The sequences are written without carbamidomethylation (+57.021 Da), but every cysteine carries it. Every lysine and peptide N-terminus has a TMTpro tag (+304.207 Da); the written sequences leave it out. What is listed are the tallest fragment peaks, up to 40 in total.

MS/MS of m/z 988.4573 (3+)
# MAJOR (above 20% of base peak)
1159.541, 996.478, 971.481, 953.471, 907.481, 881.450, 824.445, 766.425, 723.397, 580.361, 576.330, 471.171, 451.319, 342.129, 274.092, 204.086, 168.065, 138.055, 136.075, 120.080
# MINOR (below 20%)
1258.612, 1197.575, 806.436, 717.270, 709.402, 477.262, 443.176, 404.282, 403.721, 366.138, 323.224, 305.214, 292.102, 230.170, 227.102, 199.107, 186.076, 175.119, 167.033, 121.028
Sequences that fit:
  GDVFTM[Oxidation]PEDEYTVYDDGEEK, 99%
Chemical formula: C117[13C]14H193N23[15N]4O48S
Explained intensity: 64%
Cleavages seen: 14 of 19
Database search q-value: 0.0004
Protein: Vitronectin (VTN, P04004)
Species: Homo sapiens
Measured neutral mass: 2962.350 Da
Stretches of unproven order: G1-D2, P7-E8, D9-T12
Ion assignments: 971.481 -> b6; 451.319 -> y1; 342.129 -> internal PED; 1159.541 -> y7; 471.171 -> internal PEDE; 824.445 -> b5; 723.397 -> b4; 881.450 -> y5; 996.478 -> y6; 136.075 -> immonium Y; 766.425 -> y4; 576.330 -> b3; 120.080 -> immonium F; 580.361 -> y2; 953.471 -> b6-H2O; 907.481 -> b6-CH4SO; 477.262 -> b2; 806.436 -> b5-H2O; 305.214 -> intact tag; 227.102 -> internal PE; 709.402 -> y3; 199.107 -> internal PE-CO; 1258.612 -> y8; 1197.575 -> b8

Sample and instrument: The sample was prepared from Homo sapiens. The proteins underwent trypsin digestion. Instrument: Orbitrap Exploris 480; fragmentation: HCD.